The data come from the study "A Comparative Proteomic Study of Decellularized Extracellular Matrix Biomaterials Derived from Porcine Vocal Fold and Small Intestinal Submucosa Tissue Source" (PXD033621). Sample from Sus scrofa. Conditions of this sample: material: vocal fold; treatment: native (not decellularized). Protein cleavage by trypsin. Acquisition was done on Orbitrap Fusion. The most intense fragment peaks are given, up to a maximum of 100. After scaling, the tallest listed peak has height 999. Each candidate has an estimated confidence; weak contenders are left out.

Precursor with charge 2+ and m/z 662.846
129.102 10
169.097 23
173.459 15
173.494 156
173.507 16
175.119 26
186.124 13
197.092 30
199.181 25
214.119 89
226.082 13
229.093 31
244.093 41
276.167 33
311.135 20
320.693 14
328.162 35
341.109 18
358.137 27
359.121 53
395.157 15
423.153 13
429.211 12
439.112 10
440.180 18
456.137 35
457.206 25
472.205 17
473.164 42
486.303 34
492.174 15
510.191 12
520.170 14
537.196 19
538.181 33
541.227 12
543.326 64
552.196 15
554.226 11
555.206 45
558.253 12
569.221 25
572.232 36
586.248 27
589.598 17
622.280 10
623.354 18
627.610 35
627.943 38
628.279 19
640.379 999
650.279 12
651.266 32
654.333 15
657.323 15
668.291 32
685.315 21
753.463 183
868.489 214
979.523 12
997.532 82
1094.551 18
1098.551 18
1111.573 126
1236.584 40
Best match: VNNEDLPGPITR (very high)
Modified residues: none; Formula: C56H93N17O20; Calculated mass: 1323.6783 Da
Interpreted peaks:
  175.119 y1
  186.124 a2
  197.092 b2-NH3
  214.119 b2
  226.082 int(NE-H2O)
  229.093 int(NN)
  244.093 int(NE)
  276.167 y2
  311.135 b3-NH3
  320.693 y6++
  328.162 b3
  341.109 int(NED-H2O)
  358.137 int(NNE)
  359.121 int(NED)
  429.211 a4
  440.180 b4-NH3
  457.206 b4
  472.205 int(NEDL)
  473.164 int(NNED)
  486.303 y4
  543.326 y5
  554.226 b5-H2O
  555.206 b5-NH3
  572.232 b5
  623.354 y6-NH3
  640.379 y6
  654.333 parent-NH3++
  657.323 a6
  668.291 b6-NH3
  685.315 b6
  753.463 y7
  868.489 y8
  979.523 y9-H2O
  997.532 y9
  1094.551 y10-NH3
  1111.573 y10